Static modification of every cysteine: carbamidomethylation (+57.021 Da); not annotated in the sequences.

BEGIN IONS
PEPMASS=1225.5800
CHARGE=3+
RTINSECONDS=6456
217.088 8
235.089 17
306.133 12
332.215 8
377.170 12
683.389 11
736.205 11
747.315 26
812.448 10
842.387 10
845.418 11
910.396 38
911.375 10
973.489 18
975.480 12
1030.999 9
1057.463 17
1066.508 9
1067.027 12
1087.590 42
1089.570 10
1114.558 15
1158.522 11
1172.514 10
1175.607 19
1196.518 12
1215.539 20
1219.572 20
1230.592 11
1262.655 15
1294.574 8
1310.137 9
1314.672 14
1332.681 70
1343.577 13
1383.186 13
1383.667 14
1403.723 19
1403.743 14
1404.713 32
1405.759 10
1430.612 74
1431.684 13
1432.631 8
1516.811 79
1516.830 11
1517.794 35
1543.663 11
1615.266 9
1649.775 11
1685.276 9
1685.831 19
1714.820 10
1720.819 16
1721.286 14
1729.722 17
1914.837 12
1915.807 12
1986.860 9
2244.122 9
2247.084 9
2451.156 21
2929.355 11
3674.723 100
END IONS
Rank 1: RVQLADQ(+0.98)YLSSAALGDANADAISQGTFYGGGQAAASE 50%; or RVQLADQYLSSAALGDAN(+0.98)ADAISQGTFYGGGQAAASE 20%; or RVQ(+0.98)LADQYLSSAALGDANADAISQGTFYGGGQAAASE 5%; or none of these 25%
The site of the modification is ambiguous.
Precursor neutral mass: 3673.718 Da
What each peak is for the leading candidate:
ion	m/z
y2 +SE	235.09
y3 +A	306.13
y4 +A	377.17
y9	747.32
y10 +Y	910.40
y11 +F	1057.46
y12 +T	1158.52
y13 +G	1215.54
y14 +Q	1343.58
y15 +S	1430.61
y20	1914.84
b6	683.39
b8 +Q(+0.98)Y	975.48
b10 +LS	1175.61
b11 +S	1262.66
b13 +AA	1404.71
b14 +L	1517.79
b16++ +GD	845.42
b19++ +ANA	973.49
b20++ +D	1031.00
b21++ +A	1066.51
b24++ +ISQ	1230.59
b27++ +GTF	1383.19
b33++	1649.78
b34++ +A	1685.28
b35++ +A	1720.82
b22-NH3++	1114.56
p-H2O+++	1219.57
p	3674.72

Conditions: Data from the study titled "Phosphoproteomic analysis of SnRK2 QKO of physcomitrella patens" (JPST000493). Recorded for this sample: organism: Physcomitrella patens. Enzyme used for proteolysis: trypsin. Acquired on TripleTOF 5600.